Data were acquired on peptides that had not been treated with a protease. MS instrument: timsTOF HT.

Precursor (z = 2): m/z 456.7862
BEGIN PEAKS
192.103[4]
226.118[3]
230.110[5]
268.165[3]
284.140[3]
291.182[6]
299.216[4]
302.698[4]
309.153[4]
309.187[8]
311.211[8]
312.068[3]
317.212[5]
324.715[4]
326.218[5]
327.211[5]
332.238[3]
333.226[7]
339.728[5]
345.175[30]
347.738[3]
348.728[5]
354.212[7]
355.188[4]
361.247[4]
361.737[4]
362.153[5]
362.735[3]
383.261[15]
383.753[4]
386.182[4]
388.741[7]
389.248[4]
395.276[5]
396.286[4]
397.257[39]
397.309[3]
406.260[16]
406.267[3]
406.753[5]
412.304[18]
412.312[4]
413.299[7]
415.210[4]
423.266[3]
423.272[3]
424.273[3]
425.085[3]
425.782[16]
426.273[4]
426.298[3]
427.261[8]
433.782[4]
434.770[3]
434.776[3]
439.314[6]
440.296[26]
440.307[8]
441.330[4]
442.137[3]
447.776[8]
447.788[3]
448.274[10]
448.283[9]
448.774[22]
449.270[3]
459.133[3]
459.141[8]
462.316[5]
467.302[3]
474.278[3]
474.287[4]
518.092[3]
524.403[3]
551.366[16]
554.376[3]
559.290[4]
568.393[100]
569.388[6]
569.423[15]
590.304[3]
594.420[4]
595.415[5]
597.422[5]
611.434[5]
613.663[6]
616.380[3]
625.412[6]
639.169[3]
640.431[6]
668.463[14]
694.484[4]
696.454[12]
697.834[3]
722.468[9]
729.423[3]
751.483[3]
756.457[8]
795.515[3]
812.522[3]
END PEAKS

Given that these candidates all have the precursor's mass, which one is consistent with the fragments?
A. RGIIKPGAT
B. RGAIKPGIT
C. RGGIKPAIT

Answer A: RGIIKPGAT. Matched b and y ions by option: 9 for A, 2 for B and 2 for C.

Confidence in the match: almost certain, 99%
Marked peaks: y4 = 345.175; y8 = 756.457; b3 +RGI = 327.211; b4 +I = 440.296; b5 +K = 568.393; b6²⁺ +P = 333.226; b7 +G = 722.468; b7²⁺ = 361.737; b8²⁺ +A = 397.257; y3-H2O = 230.110; b4-NH3 = 423.272; b5-NH3 = 551.366; b6-NH3²⁺ = 324.715; b8-NH3²⁺ = 388.741; a3 = 299.216; a4 = 412.304; precursor-H2O²⁺ = 447.776; precursor-NH3²⁺ = 448.274; internal-PGA = 226.118; internal-KPGA = 354.212